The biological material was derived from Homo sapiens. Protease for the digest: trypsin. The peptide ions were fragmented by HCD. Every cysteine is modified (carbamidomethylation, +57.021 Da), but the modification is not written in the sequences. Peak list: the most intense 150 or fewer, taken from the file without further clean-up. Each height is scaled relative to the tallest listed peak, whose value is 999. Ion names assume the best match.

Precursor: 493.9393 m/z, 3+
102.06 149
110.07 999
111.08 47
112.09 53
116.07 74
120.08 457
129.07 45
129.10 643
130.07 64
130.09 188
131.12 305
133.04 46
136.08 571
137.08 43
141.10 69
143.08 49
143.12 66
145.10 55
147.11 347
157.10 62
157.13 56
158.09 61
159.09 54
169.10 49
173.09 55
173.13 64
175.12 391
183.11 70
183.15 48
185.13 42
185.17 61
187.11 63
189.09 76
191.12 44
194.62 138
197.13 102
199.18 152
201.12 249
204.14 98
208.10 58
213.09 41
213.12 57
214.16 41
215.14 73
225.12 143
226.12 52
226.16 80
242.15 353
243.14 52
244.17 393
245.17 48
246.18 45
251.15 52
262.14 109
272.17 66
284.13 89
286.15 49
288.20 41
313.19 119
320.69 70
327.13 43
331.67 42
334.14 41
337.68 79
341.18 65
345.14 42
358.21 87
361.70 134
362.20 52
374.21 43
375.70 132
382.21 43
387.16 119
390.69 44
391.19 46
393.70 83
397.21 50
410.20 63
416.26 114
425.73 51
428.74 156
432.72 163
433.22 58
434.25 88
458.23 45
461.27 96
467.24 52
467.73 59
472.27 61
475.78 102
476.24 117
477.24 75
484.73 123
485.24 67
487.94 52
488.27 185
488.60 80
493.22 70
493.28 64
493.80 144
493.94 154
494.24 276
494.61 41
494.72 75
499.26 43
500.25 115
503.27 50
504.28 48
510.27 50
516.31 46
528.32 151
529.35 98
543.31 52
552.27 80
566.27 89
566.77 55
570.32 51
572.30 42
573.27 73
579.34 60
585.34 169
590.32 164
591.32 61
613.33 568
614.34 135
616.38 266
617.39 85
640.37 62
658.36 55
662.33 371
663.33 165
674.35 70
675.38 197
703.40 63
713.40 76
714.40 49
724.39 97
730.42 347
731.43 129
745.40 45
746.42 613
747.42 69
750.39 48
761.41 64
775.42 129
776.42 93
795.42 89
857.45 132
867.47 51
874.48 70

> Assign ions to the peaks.
175.12 is y1 +R | 416.26 is y3 +LQ | 529.35 is y4 +L | 616.38 is y5 +S | 730.42 is y6 +N | 867.47 is y7 +H | 387.16 is b3 +DRD | 500.25 is b4 +L | 613.33 is b5 +L | 750.39 is b6 +H | 375.70 is b6++ | 432.72 is b7++ +N | 476.24 is b8++ +S | 158.09 is y1-NH3 | 286.15 is y2-NH3 | 713.40 is y6-NH3 | 425.73 is y7-NH3++ | 467.24 is b8-H2O++ | 467.73 is b8-NH3++ | 585.34 is a5 | 487.94 is parent-H2O+++ | 488.27 is parent-NH3+++ | 493.94 is parent+++ | 110.07 is immonium H | 112.09 is immonium R-NH3 | 111.08 is immonium H isotope | 488.60 is parent-NH3+++ isotope | 614.34 is b5 isotope | 714.40 is y6-NH3 isotope | 731.43 is y6 isotope

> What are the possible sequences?
DRDLLHNSLLQR, 99%